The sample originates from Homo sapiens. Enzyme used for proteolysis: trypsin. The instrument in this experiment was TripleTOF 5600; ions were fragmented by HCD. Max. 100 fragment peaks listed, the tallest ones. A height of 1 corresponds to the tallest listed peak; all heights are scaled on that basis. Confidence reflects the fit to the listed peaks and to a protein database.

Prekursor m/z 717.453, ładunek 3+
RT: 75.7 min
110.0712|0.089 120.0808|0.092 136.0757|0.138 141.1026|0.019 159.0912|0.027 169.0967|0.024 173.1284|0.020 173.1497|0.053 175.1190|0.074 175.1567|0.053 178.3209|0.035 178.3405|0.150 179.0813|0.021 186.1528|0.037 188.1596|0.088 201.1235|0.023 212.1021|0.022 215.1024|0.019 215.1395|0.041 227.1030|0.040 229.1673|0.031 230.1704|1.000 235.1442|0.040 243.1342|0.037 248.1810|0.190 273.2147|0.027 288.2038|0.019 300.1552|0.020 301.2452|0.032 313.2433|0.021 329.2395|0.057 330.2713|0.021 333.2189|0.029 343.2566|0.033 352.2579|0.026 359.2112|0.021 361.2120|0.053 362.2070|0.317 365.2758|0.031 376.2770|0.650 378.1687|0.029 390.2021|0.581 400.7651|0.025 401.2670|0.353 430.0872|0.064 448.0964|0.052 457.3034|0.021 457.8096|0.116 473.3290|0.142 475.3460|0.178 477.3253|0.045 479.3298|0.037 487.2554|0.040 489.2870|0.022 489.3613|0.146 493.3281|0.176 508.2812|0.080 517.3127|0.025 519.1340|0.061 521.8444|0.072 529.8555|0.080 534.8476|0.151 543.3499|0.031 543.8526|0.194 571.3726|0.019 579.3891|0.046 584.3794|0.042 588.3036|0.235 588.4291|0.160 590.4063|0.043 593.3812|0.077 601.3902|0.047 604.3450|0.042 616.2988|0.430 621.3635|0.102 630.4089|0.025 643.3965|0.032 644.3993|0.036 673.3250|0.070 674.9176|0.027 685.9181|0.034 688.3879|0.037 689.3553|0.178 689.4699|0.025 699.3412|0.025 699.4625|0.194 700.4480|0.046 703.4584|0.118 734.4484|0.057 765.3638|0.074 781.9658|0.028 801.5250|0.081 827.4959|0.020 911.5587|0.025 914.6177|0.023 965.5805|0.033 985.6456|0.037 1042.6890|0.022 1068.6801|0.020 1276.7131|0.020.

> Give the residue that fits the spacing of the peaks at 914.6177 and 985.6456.
For a gap of 71.0279, the match is alanine (A), with residue mass 71.0371.

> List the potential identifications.
(+229.16)-VK(+229.16)DLATVYVDVLK(+229.16)
Certainty: 99%

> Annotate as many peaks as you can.
immonium Y = 136.0757, cleaved tag = 230.1704, internal-DLA = 300.1552, a1 = 301.2452, b1 = 329.2395, internal-VYV = 362.2070, y1 = 376.2770, internal-YVD = 378.1687, b3^2 = 401.2670, b4^2 = 457.8096, y2 = 489.3613, b5^2 = 493.3281, b6-H2O^2 = 534.8476, b6^2 = 543.8526, b7-H2O^2 = 584.3794, y3 = 588.4291, b7^2 = 593.3812, b8^2 = 674.9176, y4 = 703.4584, b10^2 = 781.9658, b3 = 801.5250, y12^2 = 911.5587, b4 = 914.6177, y6 = 965.5805, b5 = 985.6456, b6-H2O = 1068.6801

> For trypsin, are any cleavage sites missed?
Uncut after K2; total 1.

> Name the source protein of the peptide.
Apolipoprotein A-I (APOA1, P02647), residues 35 to 47.